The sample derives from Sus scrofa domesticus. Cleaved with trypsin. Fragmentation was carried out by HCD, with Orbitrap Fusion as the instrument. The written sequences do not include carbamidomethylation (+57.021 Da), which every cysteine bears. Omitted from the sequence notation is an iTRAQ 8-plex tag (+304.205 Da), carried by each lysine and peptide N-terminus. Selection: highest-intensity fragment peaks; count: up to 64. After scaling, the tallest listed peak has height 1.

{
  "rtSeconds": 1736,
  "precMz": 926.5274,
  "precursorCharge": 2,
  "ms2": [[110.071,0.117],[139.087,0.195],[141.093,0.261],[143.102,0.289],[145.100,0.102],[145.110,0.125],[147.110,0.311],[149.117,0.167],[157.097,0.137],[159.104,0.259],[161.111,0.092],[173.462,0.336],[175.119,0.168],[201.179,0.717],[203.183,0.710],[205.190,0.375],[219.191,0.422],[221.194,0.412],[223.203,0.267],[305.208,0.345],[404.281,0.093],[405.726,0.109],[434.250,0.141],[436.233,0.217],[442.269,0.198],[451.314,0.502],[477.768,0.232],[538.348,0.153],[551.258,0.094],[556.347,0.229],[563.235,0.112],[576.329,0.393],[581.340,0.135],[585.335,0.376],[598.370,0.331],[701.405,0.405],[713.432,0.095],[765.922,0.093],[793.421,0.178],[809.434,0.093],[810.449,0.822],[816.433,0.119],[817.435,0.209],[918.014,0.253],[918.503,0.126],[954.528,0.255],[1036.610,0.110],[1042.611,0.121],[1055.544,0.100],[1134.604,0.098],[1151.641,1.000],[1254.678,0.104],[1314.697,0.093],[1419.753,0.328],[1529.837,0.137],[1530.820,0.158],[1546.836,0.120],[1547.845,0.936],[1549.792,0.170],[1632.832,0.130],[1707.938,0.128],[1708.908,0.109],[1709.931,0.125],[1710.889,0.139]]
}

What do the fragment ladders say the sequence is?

Given a precursor m/z of 926.5274 and a charge of 2+, the neutral mass equals 1851.040 Da.

Start at 19.018 (water plus a proton) and follow the y series from the C-terminus:
y1 451.314: +432.296 = K(+304.21)
y2 538.348: +87.034 = S
y3 701.405: +163.057 = Y
y4 816.433: +115.028 = D
y6 1042.611: +226.178 = tentatively L/I + L/I
y8 1254.678: +212.067 = maybe D + P; order not shown
Whole peptide (MH+) minus the last y ion: 597.37 = maybe H + R, after taking off the terminal +304.21; order not shown

Reading the b ions from the N-terminus, with a proton (1.007) as the start:
b1 442.269: +441.262 = H with the terminal +304.21
b2 598.370: +156.101 = R
b4 810.449: +212.079 = maybe D + P; order not shown
b6 1036.610: +226.161 = tentatively L/I + L/I
b7 1151.641: +115.031 = D
b8 1314.697: +163.056 = Y
Remainder from the last b ion to MH+ minus water: 519.34 = maybe K(+304.21) + S; order not shown

Reading, N- to C-terminus: HR{212.079}{226.161}DYSK (unresolved stretches are given as masses).

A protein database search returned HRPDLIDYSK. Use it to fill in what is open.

PD accounts for the 212.079 gap (calc. 212.080).
LI accounts for the 226.161 gap (calc. 226.168).
Its calculated mass is 1851.046 Da, and the precursor gives 1851.040.

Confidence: 0.99
Ions assigned: Imm-H (110.071), b1 (442.269), y1 (451.314), y2 (538.348), b7^2 (576.329), b2-NH3 (581.340), b2 (598.370), y3 (701.405), b4-NH3 (793.421), b4 (810.449), y4 (816.433), p-NH3^2 (918.014), b6 (1036.610), y6 (1042.611), b7-NH3 (1134.604), b7 (1151.641), y8 (1254.678), b8 (1314.697)